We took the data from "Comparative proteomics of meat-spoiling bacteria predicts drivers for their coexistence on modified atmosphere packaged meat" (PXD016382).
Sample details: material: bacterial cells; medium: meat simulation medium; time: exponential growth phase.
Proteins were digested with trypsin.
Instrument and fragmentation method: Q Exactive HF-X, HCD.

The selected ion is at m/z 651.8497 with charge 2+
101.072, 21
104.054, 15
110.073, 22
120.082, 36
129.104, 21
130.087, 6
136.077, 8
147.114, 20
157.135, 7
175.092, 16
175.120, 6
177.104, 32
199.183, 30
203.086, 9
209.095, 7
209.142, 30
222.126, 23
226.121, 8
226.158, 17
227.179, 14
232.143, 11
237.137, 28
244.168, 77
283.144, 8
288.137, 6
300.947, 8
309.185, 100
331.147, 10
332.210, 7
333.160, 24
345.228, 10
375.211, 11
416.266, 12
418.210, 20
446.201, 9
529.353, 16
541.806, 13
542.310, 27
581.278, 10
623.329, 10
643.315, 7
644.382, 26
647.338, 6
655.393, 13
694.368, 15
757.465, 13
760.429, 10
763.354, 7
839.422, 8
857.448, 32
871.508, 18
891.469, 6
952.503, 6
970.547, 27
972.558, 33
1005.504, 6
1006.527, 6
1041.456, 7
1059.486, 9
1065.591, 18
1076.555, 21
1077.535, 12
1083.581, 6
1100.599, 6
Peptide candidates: {"MAQTNLDLALGR": 0.90}
Molecular formula: C54H95N17O18S | Calculated monoisotopic mass: 1301.6762 Da | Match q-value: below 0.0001 | Precursor neutral mass: 1301.685 Da
Annotated peaks:
immonium Q 101.072
immonium M 104.054
a(2) 175.092
y(1) 175.120
b(2) 203.086
y(2) 232.143
b(3) 331.147
y(3) 345.228
y(4) 416.266
y(5) 529.353
y(10)-H2O++ 541.806
y(6) 644.382
y(7) 757.465
y(8) 871.508
y(9) 972.558